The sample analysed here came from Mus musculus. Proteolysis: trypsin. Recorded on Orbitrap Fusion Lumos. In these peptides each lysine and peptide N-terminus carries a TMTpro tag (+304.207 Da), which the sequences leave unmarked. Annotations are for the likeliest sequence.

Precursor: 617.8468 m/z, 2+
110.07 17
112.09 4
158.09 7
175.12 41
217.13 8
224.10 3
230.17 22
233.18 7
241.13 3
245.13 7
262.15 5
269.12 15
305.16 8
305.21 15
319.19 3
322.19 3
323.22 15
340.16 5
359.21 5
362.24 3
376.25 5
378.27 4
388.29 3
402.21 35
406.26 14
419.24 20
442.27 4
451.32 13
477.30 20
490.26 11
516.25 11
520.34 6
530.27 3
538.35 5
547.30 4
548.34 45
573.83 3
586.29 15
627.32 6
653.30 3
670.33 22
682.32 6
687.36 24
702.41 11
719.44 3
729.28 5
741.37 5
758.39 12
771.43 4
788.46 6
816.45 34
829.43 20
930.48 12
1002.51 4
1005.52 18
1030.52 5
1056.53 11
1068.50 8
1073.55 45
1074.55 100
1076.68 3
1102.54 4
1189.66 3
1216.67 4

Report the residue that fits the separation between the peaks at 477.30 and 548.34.
Gap 71.04: alanine (A), residue mass 71.04.

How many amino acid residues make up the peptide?
9 residues in total.

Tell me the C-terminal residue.
The residue is arginine (R).

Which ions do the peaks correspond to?
y1 +R at 175.12, y2 +F at 322.19, y3 +P at 419.24, y6 +PGN at 687.36, y7 +A at 758.39, y8 +A at 829.43, b1 +T at 406.26, b2 +A at 477.30, b3 +A at 548.34, b5 +PG at 702.41, b6 +N at 816.45, y1-NH3 at 158.09, y2-NH3 at 305.16, y3-NH3 at 402.21, y4-NH3 at 516.25, y6-NH3 at 670.33, y7-NH3 at 741.37, a1 at 378.27, a3 at 520.34, a6 at 788.46, internal-PF-CO at 217.13, internal-PF at 245.13, internal-PGN at 269.12, internal-APGN at 340.16, imm. R-NH3 at 112.09, whole tag at 305.21

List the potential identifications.
TAAPGNPFR
Reliability: 0.99
Runners-up: none

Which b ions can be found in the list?
b1, b2, b3, b5 and b6.

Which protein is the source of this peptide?
Synaptojanin-1 (Synj1, Q8CHC4), residues 1416 to 1424.